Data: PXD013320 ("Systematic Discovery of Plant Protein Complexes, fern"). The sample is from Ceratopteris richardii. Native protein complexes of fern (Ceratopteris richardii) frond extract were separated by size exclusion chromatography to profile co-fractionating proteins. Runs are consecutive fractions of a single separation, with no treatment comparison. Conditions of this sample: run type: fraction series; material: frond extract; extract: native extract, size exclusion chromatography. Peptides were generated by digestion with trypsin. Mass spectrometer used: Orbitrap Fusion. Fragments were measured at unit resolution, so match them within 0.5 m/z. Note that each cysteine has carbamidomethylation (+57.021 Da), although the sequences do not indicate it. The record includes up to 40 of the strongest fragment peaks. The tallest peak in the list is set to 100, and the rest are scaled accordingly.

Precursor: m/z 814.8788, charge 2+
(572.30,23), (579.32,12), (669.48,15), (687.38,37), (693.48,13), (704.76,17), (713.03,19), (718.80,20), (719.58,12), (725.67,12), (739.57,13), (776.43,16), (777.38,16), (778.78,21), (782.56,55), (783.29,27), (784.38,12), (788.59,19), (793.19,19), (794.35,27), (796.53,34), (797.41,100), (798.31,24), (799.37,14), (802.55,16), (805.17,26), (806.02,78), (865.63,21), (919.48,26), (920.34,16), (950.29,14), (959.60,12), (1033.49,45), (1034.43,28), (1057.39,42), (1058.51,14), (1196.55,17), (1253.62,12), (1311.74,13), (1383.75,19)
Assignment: FGNGGYNTMDNGLLR, almost certain, 99%
Molecular formula: C69H105N21O23S | Precursor neutral mass: 1627.743 Da | Order taken from the database: F1-G2, N3-G4, T8-M9, N11-R15
Explained peaks: [(572.30, "y_5"), (687.38, "y_6"), (919.48, "y_8"), (1033.49, "y_9"), (1196.55, "y_10"), (1253.62, "y_11"), (713.03, "y_13++"), (1057.39, "b_10"), (579.32, "b_6-NH3"), (794.35, "b_8-NH3"), (783.29, "a_8"), (806.02, "precursor-H2O++"), (920.34, "y_8 isotope"), (1034.43, "y_9 isotope"), (1058.51, "b_10 isotope")]